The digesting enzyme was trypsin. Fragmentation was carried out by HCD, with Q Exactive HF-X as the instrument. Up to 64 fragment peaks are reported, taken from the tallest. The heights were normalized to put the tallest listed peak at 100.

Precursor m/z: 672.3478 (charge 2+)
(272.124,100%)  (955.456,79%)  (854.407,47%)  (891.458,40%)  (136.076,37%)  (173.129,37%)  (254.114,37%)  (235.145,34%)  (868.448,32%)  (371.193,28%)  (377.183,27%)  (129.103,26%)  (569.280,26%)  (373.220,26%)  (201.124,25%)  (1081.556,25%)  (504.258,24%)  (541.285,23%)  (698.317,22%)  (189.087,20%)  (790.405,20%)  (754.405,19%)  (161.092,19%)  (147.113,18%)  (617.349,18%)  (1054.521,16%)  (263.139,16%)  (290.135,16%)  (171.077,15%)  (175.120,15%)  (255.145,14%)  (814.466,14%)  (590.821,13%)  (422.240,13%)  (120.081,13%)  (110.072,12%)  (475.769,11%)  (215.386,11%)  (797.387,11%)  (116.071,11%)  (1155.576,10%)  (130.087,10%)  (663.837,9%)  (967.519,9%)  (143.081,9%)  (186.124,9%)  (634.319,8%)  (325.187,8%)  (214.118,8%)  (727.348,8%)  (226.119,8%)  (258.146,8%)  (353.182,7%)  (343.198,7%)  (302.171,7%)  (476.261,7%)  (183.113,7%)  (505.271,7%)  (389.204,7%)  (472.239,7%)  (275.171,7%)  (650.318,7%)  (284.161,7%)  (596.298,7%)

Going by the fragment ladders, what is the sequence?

From precursor m/z 672.3478 and charge 2+, the neutral mass comes to 1342.681 Da.

y series, C-terminal end first, starting from the mass of water plus a proton (19.018):
y1 175.120: +156.102 = R
y3 373.220: +198.100 = a gap that could be P + T
y4 504.258: +131.038 = M
y5 617.349: +113.091 = L/I
y6 754.405: +137.056 = H
y7 868.448: +114.043 = N
y8 967.519: +99.071 = V
y9 1081.556: +114.037 = N
MH+ minus the last y ion: 262.13 = a gap that could be V + Y

b series, reading in from the N-terminus, initial value a proton (1.007):
b2 263.139: +262.132 = a gap that could be V + Y
b3 377.183: +114.044 = N
b? 727.348: +350.165 = an open gap

What the steps support is [262.132]NVNHLM[198.100]R; they leave the rest open. Read L as L or I.

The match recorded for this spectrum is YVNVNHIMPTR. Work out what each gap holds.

Gap 262.132 -> YV (262.132)
Gap 198.100 -> PT (198.100)
Whole peptide: calculated 1342.682 Da, measured 1342.681.

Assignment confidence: 0.99
Explained peaks: [(110.072, "immonium H"), (136.076, "immonium Y"), (175.120, "y1+"), (235.145, "a2+"), (263.139, "b2+"), (373.220, "y3+"), (377.183, "b3+"), (504.258, "y4+"), (541.285, "y9++"), (590.821, "y10++"), (617.349, "y5+"), (663.837, "prec-NH3++"), (727.348, "b6+"), (754.405, "y6+"), (868.448, "y7+"), (967.519, "y8+"), (1081.556, "y9+")]
Probably mixed in: STTVTGVEM[Oxidation]FQK, 2+, precursor 672.33. Ions: y1+ 147.113, b2+ 189.087, y2+ 275.171, b3+ 290.135, b4+ 389.204, y3+ 422.240, y4+ 569.280, y5+ 698.317, y6+ 797.387, y7+ 854.407, y8+ 955.456, y9+ 1054.521, y10+ 1155.576